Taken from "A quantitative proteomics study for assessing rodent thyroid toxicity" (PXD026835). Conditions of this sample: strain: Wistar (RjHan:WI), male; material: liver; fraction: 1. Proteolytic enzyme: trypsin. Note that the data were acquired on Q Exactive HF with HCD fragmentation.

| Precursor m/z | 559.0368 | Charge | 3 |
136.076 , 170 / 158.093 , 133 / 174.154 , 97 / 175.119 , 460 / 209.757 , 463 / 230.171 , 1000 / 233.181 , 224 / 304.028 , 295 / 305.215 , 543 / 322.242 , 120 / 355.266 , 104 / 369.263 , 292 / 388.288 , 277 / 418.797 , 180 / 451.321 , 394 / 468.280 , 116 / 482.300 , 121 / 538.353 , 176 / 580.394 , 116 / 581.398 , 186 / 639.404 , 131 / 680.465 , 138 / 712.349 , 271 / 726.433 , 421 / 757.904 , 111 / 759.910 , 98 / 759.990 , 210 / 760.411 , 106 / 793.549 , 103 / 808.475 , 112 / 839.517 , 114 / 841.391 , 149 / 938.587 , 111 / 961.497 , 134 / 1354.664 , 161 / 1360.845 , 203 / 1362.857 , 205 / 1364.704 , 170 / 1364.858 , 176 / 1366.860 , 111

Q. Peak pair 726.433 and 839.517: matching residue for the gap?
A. The interval measures 113.084 and matches leucine or isoleucine (L/I), residue mass 113.084.

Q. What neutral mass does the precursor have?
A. 1674.089 Da, calculated as (m/z − 1.00728) × 3.

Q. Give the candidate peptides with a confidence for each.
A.
* [TMTpro]-K[TMTpro]VISTSK[TMTpro]: almost certain, 99%

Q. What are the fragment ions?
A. 305.215 [cleaved tag], 726.433 [y4], 451.321 [y1], 369.263 [b1^2], 418.797 [b2^2], 538.353 [y2], 639.404 [y3], 839.517 [y5], 938.587 [y6]

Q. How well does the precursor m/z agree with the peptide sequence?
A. The error is +1.4 ppm relative to the theoretical m/z of 559.0360.

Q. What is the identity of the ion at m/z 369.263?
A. At m/z 369.263 the ion is b1^2, which denotes the first residue (K), charge 2+.